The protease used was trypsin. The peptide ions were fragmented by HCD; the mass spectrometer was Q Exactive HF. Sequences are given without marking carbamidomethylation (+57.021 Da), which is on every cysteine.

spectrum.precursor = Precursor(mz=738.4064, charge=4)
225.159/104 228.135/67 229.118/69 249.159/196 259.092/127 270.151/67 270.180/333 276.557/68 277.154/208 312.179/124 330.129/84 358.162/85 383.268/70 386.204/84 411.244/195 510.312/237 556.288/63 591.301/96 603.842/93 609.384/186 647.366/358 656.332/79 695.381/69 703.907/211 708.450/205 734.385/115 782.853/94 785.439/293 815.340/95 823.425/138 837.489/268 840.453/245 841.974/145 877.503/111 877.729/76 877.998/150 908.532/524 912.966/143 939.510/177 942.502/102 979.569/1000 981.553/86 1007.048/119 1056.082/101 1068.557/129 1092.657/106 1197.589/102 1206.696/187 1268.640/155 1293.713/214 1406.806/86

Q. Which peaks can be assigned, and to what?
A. 312.179 (y2 +HR), 411.244 (y3 +V), 510.312 (y4 +V), 609.384 (y5 +V), 708.450 (y6 +V), 837.489 (y7 +E), 908.532 (y8 +A), 979.569 (y9 +A), 1092.657 (y10 +I), 1206.696 (y11 +N), 603.842 (y11(2+)), 1293.713 (y12 +S), 647.366 (y12(2+)), 1406.806 (y13 +L), 703.907 (y13(2+)), 785.439 (y14(2+) +Y), 841.974 (y15(2+) +L), 877.503 (y16(2+) +A), 1056.082 (y19(2+) +VEE), 270.180 (b3 +VAV), 383.268 (b4 +I), 840.453 (b10), 939.510 (b11 +V), 1068.557 (b12 +E), 1197.589 (b13 +E), 1268.640 (b14 +A), 823.425 (b10-17), 228.135 (internal NI), 229.118 (internal VE), 249.159 (internal LY-28), 259.092 (internal EE), 277.154 (internal LY), 330.129 (internal EEA), 358.162 (internal VEE), 386.204 (internal NTAV), 877.998 (y16(2+) iso1)

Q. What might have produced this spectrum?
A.
* VAVIGGGNTAVEEALYLSNIAAEVVVVHR (confidence 0.99)

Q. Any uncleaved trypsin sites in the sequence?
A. None present.

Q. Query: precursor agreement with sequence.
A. That is an error of +1.4 ppm, since the calculated m/z is 738.4054.

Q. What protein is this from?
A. Thioredoxin reductase (trxB, A0A9E4KB10, Candidatus Thiodiazotropha), residues 149 to 177.

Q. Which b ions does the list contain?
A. b3, b4, b10, b11, b12, b13 and b14.